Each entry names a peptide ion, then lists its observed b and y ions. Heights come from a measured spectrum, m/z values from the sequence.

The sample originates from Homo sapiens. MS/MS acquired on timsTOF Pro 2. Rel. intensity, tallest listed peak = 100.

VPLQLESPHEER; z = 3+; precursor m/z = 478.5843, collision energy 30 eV
304.16 84 y2
334.16 91 y5 2+
433.20 56 y3
438.27 53 b4
442.20 63 y7 2+
498.74 11 y8 2+
562.77 45 y9 2+
570.26 57 y4
619.31 12 y10 2+
667.32 100 y5
667.84 71 y11 2+
754.35 84 y6
767.43 23 b7
883.39 33 y7
996.47 41 y8
1124.53 19 y9
1237.62 41 y10

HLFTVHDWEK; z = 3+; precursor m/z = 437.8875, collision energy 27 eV
251.15 30 b2
398.22 40 b3
425.71 76 b7 2+
462.23 58 y3
499.27 84 b4
518.75 42 b8 2+
577.26 57 y4
598.33 100 b5
714.32 61 y5
735.39 39 b6
813.39 86 y6
850.42 52 b7
914.44 24 y7

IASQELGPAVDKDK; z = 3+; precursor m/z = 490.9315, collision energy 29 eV
338.19 39 y6 2+
386.71 27 y7 2+
390.23 43 y3
400.22 22 b4
415.22 45 y8 2+
471.77 57 y9 2+
505.26 57 y4
529.26 41 b5
536.29 24 y10 2+
600.32 47 y11 2+
604.33 37 y5
605.33 22 b12 2+
642.35 23 b6
643.83 23 y12 2+
675.37 24 y6
679.35 100 y13 2+
699.37 25 b7
772.42 36 y7
796.42 6 b8
829.44 66 y8
942.53 30 y9
1071.57 17 y10